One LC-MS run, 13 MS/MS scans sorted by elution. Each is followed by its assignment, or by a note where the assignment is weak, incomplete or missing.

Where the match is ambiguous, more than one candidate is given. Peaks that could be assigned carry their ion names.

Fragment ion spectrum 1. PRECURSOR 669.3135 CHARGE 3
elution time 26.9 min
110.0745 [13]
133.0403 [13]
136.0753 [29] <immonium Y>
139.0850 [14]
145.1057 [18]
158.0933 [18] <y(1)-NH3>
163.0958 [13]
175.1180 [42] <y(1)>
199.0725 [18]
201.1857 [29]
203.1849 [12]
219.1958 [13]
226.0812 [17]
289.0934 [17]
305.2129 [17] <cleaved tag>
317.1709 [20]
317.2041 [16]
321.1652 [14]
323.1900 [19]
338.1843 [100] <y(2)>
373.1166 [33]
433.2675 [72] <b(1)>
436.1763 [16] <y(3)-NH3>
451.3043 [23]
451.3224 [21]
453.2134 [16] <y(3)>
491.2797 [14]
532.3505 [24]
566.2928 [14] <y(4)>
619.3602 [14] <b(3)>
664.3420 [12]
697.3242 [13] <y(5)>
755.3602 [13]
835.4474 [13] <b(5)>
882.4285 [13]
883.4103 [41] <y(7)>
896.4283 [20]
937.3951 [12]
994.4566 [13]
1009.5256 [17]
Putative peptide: [iTRAQ8plex]-QVSSEC[Carbamidomethyl]QGEMLDYR (0.99)
Elemental formula: C75[13C]7H132N23[15N]O30S2 | Protein match: Golgi apparatus protein 1 (GLG1, A0ABI7W0W0) | Neutral mass: 2004.919 Da

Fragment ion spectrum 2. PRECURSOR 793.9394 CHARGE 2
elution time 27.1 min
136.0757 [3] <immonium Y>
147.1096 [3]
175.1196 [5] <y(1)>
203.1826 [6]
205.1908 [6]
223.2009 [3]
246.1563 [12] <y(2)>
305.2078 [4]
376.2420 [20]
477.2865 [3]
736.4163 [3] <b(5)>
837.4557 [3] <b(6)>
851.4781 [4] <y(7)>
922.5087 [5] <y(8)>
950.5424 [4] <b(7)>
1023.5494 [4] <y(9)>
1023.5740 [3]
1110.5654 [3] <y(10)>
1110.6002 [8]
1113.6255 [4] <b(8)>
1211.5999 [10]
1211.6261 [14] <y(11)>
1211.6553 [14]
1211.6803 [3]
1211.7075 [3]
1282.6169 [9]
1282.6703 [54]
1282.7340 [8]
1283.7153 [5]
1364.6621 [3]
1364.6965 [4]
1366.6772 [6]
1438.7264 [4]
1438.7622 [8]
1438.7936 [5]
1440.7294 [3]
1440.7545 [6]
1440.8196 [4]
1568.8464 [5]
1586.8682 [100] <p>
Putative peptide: [iTRAQ8plex]-ATSTATLYVEAR (0.99)
Elemental formula: C62[13C]7H115N18[15N]O23 | Protein match: Titin (TTN, A0ABI8A553) | Neutral mass: 1585.864 Da

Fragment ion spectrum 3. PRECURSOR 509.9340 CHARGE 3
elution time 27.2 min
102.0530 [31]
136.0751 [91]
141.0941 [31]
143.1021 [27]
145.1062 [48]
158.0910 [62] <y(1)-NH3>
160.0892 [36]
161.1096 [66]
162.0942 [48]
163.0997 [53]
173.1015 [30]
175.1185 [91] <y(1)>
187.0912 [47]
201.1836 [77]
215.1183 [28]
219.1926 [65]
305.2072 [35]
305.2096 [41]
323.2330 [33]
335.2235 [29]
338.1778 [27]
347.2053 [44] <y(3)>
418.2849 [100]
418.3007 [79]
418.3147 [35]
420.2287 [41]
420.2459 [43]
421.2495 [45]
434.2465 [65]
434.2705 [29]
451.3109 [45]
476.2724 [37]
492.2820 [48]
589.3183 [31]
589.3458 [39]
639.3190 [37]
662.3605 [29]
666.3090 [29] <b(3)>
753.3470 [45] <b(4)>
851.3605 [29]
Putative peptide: [iTRAQ8plex]-MDDSSVLEATR (0.65) or [iTRAQ8plex]-LIEDNEYTAR (0.15)
Different peptides fit this precursor.
Neutral mass: 1526.780 Da

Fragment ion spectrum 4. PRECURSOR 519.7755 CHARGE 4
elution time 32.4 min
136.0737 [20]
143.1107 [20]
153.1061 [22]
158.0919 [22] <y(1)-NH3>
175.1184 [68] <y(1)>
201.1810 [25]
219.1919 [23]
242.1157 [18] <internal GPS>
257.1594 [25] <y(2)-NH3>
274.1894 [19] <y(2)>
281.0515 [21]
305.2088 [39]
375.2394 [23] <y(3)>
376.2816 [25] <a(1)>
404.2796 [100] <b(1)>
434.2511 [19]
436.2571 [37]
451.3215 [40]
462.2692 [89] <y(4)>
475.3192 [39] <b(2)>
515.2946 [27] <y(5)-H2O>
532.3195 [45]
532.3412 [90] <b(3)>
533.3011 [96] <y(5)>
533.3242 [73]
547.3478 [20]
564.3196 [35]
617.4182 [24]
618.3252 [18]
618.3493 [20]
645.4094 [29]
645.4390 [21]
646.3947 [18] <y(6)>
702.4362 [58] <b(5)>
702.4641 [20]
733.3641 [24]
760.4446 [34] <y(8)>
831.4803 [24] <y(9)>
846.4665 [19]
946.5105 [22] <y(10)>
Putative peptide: [iTRAQ8plex]-VAGLGPSEDDAGGLASTVR (0.99)
Elemental formula: C80[13C]7H146N25[15N]O32 | Protein match: Cytoskeleton associated protein 4 (CKAP4, A0ABI7ZVG0) | Neutral mass: 2075.073 Da

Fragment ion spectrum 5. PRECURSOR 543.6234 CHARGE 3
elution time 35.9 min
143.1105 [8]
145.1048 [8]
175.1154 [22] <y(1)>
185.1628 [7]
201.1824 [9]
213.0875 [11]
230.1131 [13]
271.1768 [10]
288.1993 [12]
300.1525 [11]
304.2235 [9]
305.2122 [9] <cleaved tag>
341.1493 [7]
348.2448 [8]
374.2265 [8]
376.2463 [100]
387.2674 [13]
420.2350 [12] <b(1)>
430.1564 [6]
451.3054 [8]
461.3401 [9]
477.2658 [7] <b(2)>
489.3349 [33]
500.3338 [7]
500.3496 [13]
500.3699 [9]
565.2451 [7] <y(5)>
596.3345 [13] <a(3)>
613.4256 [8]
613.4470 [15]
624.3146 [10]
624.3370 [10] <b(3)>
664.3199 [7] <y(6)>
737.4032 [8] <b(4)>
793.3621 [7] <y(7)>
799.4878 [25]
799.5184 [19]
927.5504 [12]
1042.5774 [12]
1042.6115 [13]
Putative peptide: [iTRAQ8plex]-DGFLVEVSESSR (0.90)
Elemental formula: C63[13C]7H113N18[15N]O25 | Protein match: Active breakpoint cluster region-related protein (ABR, A0ABI8ANQ3) | Neutral mass: 1627.848 Da

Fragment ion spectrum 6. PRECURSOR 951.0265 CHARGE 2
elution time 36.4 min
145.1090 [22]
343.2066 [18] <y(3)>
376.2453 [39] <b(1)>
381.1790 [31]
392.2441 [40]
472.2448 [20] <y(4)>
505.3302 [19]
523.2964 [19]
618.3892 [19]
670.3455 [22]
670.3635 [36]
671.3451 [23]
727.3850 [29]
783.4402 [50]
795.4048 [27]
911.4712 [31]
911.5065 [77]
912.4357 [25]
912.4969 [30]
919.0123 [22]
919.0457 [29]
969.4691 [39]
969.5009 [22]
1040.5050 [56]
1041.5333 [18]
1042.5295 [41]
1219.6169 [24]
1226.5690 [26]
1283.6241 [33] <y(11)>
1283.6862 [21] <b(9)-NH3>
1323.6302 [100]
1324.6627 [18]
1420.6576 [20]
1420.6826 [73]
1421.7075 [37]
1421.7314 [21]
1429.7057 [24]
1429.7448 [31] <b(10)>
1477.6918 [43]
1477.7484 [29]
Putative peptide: [iTRAQ8plex]-AIEFLNNPPEEAPR (0.90)
Elemental formula: C78[13C]7H133N22[15N]O26 | Protein match: La-related protein 7 (LARP7, A0ABI7YEZ7) | Neutral mass: 1900.038 Da

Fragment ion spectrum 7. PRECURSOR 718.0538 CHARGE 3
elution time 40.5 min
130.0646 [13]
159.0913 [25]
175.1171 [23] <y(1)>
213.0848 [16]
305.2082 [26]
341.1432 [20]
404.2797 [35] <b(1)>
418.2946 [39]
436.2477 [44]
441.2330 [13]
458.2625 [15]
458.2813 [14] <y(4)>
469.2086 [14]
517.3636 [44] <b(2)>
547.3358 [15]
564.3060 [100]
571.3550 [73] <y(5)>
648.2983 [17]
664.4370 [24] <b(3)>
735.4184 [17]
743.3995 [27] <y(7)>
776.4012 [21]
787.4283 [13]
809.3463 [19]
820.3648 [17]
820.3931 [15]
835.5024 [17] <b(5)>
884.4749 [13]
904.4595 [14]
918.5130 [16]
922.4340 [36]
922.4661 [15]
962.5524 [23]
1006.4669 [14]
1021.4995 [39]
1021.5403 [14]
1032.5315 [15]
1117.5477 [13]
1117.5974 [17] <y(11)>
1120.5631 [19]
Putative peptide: [iTRAQ8plex]-VIFGNTVTSSVGDLPVSR (0.95)
Elemental formula: C88[13C]7H158N25[15N]O30 | Protein match: Golgi associated, gamma adaptin ear containing, ARF binding protein 2 (GGA2, A0ABI7ZPG7) | Neutral mass: 2151.140 Da

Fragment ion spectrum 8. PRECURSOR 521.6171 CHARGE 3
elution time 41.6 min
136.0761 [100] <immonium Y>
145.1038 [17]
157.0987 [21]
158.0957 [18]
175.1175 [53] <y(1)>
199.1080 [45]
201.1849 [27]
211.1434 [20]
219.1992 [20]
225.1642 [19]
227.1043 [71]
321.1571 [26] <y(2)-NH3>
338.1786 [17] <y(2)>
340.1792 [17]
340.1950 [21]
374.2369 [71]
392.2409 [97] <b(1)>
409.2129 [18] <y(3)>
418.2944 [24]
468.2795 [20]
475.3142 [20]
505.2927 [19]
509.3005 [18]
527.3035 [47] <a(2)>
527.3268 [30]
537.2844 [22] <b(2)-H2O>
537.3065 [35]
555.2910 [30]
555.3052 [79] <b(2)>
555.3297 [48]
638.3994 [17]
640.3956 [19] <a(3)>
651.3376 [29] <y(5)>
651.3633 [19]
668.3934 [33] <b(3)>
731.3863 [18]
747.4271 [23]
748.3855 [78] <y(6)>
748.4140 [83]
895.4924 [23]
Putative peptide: [iTRAQ8plex]-SYIFPELAYR (0.99)
Elemental formula: C68[13C]7H111N16[15N]O19 | Protein match: Phenylalanine--tRNA ligase beta subunit (FARSB, A0ABI7ZA70) | Neutral mass: 1561.829 Da

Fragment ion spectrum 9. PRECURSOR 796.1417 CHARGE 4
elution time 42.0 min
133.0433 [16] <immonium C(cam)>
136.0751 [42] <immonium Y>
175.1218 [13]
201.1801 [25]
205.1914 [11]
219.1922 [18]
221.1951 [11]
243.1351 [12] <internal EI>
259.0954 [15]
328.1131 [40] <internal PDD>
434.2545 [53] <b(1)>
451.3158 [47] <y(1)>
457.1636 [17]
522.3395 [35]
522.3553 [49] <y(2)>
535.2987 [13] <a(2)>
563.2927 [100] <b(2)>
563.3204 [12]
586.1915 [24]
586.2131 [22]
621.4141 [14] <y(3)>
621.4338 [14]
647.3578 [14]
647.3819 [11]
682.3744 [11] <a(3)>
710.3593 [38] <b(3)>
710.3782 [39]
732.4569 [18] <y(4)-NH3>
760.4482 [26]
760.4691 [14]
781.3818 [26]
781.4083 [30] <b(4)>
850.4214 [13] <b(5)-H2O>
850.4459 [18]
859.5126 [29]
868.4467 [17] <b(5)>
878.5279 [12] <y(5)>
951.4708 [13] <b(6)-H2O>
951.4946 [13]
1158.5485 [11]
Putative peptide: [iTRAQ8plex]-EEFASTC[Carbamidomethyl]PDDEEIELAYEQVAK[iTRAQ8plex] (0.90)
Elemental formula: C124[13C]14H213N31[15N]2O50S | Protein match: Chloride intracellular channel protein (CLIC1, A0ABI7Y7D5) | Neutral mass: 3180.538 Da

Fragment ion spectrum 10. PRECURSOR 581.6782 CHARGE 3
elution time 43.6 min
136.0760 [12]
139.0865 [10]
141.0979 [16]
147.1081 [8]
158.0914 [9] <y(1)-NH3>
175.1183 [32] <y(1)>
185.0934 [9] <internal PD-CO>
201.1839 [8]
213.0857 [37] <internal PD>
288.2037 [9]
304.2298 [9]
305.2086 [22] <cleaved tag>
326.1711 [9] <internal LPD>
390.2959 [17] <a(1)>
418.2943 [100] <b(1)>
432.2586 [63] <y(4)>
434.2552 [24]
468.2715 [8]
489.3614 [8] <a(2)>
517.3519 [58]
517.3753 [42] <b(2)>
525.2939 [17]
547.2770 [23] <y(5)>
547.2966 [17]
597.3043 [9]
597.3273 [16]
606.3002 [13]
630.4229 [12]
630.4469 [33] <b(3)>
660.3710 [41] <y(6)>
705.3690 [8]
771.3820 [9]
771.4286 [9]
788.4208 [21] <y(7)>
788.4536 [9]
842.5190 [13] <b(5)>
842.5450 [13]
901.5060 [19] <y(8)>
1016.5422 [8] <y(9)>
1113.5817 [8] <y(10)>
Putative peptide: [iTRAQ8plex]-IVLPDLQLDASVR (0.99)
Elemental formula: C71[13C]7H135N20[15N]O23 | Protein match: Titin (TTN, A0ABI8A553) | Neutral mass: 1742.013 Da

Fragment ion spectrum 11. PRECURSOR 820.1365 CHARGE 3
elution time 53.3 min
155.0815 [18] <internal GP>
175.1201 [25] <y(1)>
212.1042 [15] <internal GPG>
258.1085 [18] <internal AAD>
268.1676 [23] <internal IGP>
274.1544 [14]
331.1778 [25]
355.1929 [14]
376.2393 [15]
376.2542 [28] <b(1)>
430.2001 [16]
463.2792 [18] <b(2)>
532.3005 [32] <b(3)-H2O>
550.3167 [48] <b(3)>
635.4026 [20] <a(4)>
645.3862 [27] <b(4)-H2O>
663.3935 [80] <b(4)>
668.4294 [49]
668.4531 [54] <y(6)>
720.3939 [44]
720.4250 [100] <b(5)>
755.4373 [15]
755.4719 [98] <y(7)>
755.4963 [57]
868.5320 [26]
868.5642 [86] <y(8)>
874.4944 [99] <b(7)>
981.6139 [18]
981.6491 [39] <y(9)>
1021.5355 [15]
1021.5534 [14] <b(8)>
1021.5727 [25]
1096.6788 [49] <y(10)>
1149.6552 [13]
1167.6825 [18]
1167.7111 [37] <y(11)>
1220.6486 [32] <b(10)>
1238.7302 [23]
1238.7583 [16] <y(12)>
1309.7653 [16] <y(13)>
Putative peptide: [iTRAQ8plex]-ASSIGPGFQAAADLLSPVALLR (0.99)
Elemental formula: C104[13C]7H184N29[15N]O32 | Neutral mass: 2457.388 Da

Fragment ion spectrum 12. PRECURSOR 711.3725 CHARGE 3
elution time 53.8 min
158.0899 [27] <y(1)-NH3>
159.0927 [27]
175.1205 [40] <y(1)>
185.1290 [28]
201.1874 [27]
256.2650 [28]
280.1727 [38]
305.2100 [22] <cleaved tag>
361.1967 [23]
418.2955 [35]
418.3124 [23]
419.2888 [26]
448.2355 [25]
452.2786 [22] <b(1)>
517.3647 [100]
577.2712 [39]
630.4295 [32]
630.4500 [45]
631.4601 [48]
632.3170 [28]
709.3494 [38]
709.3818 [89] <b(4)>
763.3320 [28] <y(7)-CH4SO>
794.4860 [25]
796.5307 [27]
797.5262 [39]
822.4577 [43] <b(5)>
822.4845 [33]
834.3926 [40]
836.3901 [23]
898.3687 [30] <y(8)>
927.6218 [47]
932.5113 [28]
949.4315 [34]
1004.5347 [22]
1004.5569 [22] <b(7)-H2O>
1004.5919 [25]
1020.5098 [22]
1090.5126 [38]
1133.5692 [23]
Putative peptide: [iTRAQ8plex]-FAADIISVLAM[Oxidation]TMSGER (0.50) or [iTRAQ8plex]-FAADIISVLAMTM[Oxidation]SGER (0.40)
The peaks do not settle the modification site.
Protein match: 26S proteasome non-ATPase regulatory subunit 2 (PSMD2, A0ABI7YNY0) | Neutral mass: 2131.096 Da

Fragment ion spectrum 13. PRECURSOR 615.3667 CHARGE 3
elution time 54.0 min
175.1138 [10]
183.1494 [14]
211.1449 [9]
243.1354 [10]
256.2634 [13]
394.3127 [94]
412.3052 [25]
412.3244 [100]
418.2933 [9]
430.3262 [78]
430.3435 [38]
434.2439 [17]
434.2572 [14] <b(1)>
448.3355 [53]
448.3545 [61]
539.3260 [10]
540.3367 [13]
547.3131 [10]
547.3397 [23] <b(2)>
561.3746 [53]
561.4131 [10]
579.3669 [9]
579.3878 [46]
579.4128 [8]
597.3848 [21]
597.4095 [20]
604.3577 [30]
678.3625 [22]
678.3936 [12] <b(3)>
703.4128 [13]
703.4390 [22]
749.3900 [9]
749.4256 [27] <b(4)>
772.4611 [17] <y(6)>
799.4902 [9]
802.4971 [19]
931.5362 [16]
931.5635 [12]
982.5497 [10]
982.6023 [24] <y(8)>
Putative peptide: [iTRAQ8plex]-ELMALPILEELLR (0.90)
Elemental formula: C77[13C]7H146N19[15N]O23S | Protein match: dolichyl-phosphate-mannose--protein mannosyltransferase (TMTC3, A0ABI7XFI9) | Neutral mass: 1843.078 Da

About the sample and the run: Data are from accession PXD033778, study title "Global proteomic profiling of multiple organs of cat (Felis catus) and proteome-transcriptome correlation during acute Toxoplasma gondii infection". Sample from Felis catus. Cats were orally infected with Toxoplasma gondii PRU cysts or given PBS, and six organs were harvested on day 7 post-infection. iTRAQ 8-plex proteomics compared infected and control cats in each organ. Conditions of this sample: time: 7 days post-infection. Proteolysis: trypsin. Which instrument? TripleTOF 5600.